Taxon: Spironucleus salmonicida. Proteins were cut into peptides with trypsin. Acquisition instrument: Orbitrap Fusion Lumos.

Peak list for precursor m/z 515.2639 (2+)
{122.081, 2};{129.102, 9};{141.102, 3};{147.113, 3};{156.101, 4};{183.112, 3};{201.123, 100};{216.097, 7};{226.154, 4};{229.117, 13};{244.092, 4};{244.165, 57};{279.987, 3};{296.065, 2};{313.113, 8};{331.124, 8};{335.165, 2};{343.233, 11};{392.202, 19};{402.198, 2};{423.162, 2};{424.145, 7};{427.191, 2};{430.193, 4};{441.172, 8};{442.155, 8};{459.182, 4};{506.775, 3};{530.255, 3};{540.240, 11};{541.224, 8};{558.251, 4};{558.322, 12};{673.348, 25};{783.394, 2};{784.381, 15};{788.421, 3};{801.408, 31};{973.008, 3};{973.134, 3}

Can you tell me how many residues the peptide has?
The peptide has 9 residues.

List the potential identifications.
DIQDSQVPK
ID confidence: high

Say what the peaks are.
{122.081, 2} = ?;{129.102, 9} = y1-H2O;{141.102, 3} = ?;{147.113, 3} = y1;{156.101, 4} = ?;{183.112, 3} = ?;{201.123, 100} = a2;{216.097, 7} = internal SQ;{226.154, 4} = y2-H2O;{229.117, 13} = b2;{244.092, 4} = internal QD;{244.165, 57} = y2;{279.987, 3} = ?;{296.065, 2} = ?;{313.113, 8} = internal QDS-H2O;{331.124, 8} = internal QDS;{335.165, 2} = ?;{343.233, 11} = y3;{392.202, 19} = y7-H2O^2;{402.198, 2} = ?;{423.162, 2} = ?;{424.145, 7} = ?;{427.191, 2} = ?;{430.193, 4} = internal DSQV;{441.172, 8} = ?;{442.155, 8} = ?;{459.182, 4} = internal QDSQ;{506.775, 3} = ?;{530.255, 3} = ?;{540.240, 11} = ?;{541.224, 8} = b5-H2O;{558.251, 4} = ?;{558.322, 12} = y5;{673.348, 25} = y6;{783.394, 2} = y7-H2O;{784.381, 15} = y7-NH3;{788.421, 3} = ?;{801.408, 31} = y7;{973.008, 3} = ?;{973.134, 3} = ?

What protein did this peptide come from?
Dynein heavy chain (SS50377_14661, V6LX80), residues 4957 to 4965.

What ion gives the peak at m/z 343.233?
m/z 343.233 is assigned as y3, that is, the last 3 residues (VPK), charge 1+.

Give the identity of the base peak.
Ion a2 is the peak at m/z 201.123: the first 2 residues (DI), charge 1+, minus CO.

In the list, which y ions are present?
y1, y2, y3, y5, y6 and y7.